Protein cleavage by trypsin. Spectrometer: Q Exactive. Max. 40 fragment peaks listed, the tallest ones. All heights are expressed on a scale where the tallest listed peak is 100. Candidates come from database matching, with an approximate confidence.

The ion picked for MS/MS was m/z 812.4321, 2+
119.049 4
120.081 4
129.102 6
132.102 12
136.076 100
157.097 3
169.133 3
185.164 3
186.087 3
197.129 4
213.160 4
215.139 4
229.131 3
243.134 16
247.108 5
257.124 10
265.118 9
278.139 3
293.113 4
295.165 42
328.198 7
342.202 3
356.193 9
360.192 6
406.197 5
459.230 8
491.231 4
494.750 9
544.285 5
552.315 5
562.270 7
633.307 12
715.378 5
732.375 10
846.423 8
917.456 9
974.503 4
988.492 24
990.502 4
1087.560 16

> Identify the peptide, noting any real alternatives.
VGAGAPVYMAAVLEYL
Match probability: 90%

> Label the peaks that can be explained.
| m/z | ion |
|---|---|
| 132.102 | y1 |
| 295.165 | y2 |
| 157.097 | b2 |
| 356.193 | b5 |
| 552.315 | b7 |
| 715.378 | b8 |
| 846.423 | b9 |
| 917.456 | b10 |
| 988.492 | b11 |
| 1087.560 | b12 |
| 406.197 | y3-H2O |
| 129.102 | a2 |
| 328.198 | a5 |
| 169.133 | int. PV-CO |
| 185.164 | int. VL-CO |
| 186.087 | int. GAG |
| 197.129 | int. PV |
| 213.160 | int. VL |
| 215.139 | int. LE-CO |
| 243.134 | int. LE |
| 257.124 | int. GAGA |
| 265.118 | int. EY-CO |
| 293.113 | int. EY |
| 342.202 | int. VLE |
| 360.192 | int. PVY |
| 491.231 | int. PVYM |
| 562.270 | int. PVYMA |
| 633.307 | int. PVYMAA |
| 136.076 | imm Y |

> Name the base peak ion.
At m/z 136.076 the ion is imm Y, which denotes the immonium ion of tyrosine.

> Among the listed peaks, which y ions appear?
y1 and y2.